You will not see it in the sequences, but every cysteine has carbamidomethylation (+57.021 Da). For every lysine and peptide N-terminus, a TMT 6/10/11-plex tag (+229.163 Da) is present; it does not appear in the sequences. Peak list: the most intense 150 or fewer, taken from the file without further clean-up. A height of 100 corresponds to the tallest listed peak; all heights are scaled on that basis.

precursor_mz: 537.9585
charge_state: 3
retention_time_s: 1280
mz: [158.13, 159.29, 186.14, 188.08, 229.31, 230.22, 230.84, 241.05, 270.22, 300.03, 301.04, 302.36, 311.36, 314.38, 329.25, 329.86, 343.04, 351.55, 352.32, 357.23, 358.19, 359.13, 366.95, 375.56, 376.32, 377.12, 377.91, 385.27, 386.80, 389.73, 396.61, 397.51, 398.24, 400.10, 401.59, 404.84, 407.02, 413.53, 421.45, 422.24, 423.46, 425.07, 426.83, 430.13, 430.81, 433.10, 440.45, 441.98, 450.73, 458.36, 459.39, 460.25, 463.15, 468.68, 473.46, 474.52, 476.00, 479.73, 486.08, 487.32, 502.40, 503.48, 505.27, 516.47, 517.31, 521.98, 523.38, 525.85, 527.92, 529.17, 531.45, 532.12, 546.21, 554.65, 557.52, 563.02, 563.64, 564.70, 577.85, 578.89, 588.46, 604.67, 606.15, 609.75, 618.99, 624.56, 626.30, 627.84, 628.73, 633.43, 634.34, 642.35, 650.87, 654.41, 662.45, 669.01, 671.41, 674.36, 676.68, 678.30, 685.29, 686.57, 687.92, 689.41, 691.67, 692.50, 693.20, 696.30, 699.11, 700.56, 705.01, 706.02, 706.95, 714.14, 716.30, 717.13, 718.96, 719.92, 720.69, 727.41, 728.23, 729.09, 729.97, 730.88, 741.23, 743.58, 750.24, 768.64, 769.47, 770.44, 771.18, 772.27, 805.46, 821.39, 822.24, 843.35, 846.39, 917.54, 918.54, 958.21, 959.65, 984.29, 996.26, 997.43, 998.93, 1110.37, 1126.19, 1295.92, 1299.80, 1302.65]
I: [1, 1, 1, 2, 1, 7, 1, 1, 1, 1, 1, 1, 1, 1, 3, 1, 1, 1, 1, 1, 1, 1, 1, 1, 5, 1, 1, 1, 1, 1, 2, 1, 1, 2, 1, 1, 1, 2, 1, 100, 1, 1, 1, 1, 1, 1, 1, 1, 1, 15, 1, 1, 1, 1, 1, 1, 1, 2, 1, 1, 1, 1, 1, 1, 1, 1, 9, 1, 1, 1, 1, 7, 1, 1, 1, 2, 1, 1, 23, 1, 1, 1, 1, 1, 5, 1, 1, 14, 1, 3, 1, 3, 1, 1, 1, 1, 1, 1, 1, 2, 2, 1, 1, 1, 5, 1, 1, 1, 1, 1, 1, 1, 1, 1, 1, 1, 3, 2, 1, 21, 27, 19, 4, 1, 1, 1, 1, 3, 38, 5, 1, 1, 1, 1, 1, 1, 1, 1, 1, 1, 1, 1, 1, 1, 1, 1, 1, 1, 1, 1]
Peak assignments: 376.32 is y1; 422.24 is y6^2+; 479.73 is y7^2+; 577.85 is y9^2+; 642.35 is y10^2+; 329.25 is b1; 458.36 is b2; 769.47 is b5; 618.99 is b10^2+; 633.43 is y10-H2O^2+; 532.12 is prec-H2O^3+; 459.39 is b2 M+1; 770.44 is b5 M+1
Sequences that fit:
* VEPVDASGTEK and a sodium ion in place of a proton (+21.982 Da), position not fixed by the fragments: fairly high
Protein match: 4-trimethylaminobutyraldehyde dehydrogenase (Aldh9a1, Q9JLJ2)

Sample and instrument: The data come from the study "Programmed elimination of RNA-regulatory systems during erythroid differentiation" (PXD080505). Species listed for the study: Homo sapiens and Mus musculus. Conditions of this sample: material: sorted blood reticulocytes; method: TMT multiplexed, SPS-MS3 with FAIMS; fraction: BPRP fraction 08. For digestion, trypsin was used. Fragmentation type: CID. Expect fragment mass errors of up to 0.5 m/z.